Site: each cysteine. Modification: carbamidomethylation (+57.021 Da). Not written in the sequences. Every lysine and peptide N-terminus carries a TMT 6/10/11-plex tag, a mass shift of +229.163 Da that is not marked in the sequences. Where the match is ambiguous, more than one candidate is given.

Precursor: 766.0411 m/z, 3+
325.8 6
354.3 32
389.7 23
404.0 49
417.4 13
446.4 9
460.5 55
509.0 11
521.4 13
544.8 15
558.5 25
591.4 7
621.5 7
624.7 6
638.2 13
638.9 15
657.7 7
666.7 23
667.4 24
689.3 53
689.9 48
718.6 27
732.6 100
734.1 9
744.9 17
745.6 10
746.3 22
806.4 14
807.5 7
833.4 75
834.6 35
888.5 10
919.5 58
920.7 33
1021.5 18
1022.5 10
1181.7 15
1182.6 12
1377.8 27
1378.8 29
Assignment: GPHEGVLPVCGMPVDEM(ox)AR
Match confidence: 99%
Modifications: oxidation on M17
Elemental formula: C94[13C]4H159N26[15N]O30S3
Precursor error: +0.1 ppm
Explained intensity: 68%
Bonds covered: 10 of 18
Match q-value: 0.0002
Protein: Arsenite methyltransferase (PAPYR_6940, A0ABQ8UHB6)
Location: 515-533
Species: Paratrimastix pyriformis
Stretches of unproven order: G1-H3, P13-R19
Matched peaks:
- b(4)^2, 325.8
- b(5)^2, 354.3
- b(6)^2, 404.0
- y(7)^2, 417.4
- b(7)^2, 460.5
- b(8)^2, 509.0
- b(3), 521.4
- b(9)^2, 558.5
- y(10)^2, 591.4
- b(10)^2, 638.2
- b(11)-H2O^2, 657.7
- b(11)^2, 666.7
- y(12)^2, 689.3
- b(12)^2, 732.6
- y(13)^2, 746.3
- b(6), 806.4
- b(6)+i, 807.5
- y(7), 833.4
- b(7), 919.5
- y(9), 1021.5
- y(9)+i, 1022.5
- y(12), 1377.8
- y(12)+i, 1378.8

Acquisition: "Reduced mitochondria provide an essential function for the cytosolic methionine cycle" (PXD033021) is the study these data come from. The sample was sourced from Paratrimastix pyriformis. Experimental condition: material: cells; tmt channels: differential centrifugation subcellular fractions (LOPIT). The digesting enzyme was trypsin. Instrument: Orbitrap Fusion; fragmentation: CID. Low-resolution MS/MS; allow 0.5 m/z on fragment masses.